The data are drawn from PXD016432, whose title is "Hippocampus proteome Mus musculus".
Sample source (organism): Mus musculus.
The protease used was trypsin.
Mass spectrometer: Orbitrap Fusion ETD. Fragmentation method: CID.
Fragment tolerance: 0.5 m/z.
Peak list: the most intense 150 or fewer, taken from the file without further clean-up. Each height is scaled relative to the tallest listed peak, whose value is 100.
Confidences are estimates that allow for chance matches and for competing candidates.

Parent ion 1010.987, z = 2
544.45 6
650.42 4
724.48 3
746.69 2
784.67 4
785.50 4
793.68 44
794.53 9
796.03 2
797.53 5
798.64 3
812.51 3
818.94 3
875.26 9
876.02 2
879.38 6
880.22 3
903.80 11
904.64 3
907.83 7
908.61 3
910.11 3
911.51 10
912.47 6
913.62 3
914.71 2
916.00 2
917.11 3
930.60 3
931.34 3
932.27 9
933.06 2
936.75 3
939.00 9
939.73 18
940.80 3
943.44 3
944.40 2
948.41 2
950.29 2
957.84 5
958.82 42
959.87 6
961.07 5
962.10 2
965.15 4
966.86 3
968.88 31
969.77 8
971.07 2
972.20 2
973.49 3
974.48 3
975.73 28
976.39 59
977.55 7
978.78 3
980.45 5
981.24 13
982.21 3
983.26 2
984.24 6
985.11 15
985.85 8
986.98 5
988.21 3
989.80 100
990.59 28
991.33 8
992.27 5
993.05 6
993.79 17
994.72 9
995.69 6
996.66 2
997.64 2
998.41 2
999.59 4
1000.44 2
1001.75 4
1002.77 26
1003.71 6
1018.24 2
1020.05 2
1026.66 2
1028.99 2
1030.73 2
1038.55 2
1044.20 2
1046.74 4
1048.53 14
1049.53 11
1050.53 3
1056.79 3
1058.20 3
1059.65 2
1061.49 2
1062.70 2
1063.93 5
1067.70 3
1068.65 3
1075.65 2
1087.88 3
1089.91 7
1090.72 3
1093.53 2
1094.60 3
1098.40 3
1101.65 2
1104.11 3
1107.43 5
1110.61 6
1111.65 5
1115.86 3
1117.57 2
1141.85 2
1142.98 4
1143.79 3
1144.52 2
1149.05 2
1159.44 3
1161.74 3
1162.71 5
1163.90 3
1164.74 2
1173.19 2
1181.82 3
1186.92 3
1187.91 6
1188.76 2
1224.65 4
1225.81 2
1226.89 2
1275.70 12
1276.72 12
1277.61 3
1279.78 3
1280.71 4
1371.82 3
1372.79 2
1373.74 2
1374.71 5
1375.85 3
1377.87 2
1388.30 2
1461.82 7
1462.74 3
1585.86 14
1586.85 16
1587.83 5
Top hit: (carb)-TAGYPNVNIHNFTTSWR
Certainty: fairly high
Theoretical neutral mass: 2019.9551 Da
Explained intensity: 19%
Bonds covered: 10 of 16
From protein: Spectrin beta chain, non-erythrocytic 1 (Sptbn1, Q62261)
Residues: 187-203
Precursor neutral mass: 2019.959 Da
Order not fixed by the main ion series: P5-N6, N8-I9, T13-R17
Peaks accounted for: y5 = 650.42, y13++ = 793.68, y6 = 797.53, y14++ = 875.26, y15++ = 903.80, y7 = 911.51, y7 isotope = 912.47, y16++ = 939.00, b9 = 973.49, y8 = 1048.53, y8 isotope = 1049.53, b10-NH3 = 1093.53, b10 = 1110.61, b11 = 1224.65, b11 isotope = 1225.81, y10 = 1275.70, b12 = 1371.82, b12 isotope = 1372.79, y11 = 1374.71, y11 isotope = 1375.85, y13 = 1585.86, y13 isotope = 1586.85